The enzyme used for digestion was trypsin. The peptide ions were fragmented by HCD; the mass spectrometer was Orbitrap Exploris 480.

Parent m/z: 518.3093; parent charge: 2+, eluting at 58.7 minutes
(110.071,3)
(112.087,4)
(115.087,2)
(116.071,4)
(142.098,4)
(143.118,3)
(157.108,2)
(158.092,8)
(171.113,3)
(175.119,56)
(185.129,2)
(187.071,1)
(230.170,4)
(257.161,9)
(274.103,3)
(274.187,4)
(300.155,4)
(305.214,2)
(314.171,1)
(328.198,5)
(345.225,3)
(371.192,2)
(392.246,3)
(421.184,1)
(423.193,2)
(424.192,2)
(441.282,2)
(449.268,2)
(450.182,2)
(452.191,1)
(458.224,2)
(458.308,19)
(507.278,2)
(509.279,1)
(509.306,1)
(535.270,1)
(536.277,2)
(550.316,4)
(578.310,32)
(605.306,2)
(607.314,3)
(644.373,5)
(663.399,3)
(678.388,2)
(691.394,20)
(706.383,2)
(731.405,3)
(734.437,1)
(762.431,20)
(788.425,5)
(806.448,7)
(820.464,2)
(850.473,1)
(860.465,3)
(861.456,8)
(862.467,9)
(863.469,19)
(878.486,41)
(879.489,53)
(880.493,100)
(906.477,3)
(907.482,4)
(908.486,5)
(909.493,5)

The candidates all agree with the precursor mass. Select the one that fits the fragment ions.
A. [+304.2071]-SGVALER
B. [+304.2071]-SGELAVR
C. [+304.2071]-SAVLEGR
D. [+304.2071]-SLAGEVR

It's B: [+304.2071]-SGELAVR. Match counts for b and y ions: 4 for A, 10 for B, 3 for C and 5 for D.

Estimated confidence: high, 99%
Assigned peaks: {"175.119": "y1+", "274.187": "y2+", "345.225": "y3+", "458.308": "y4+", "644.373": "y6+", "392.246": "b1+", "449.268": "b2+", "578.310": "b3+", "691.394": "b4+", "762.431": "b5+", "157.108": "y1-H2O+", "158.092": "y1-NH3+", "257.161": "y2-NH3+", "328.198": "y3-NH3+", "441.282": "y4-NH3+", "550.316": "a3+", "663.399": "a4+", "734.437": "a5+", "509.306": "prec-H2O++", "300.155": "internal GEL", "314.171": "internal ELA", "371.192": "internal GELA", "112.087": "immonium R-NH3", "305.214": "cleaved tag"}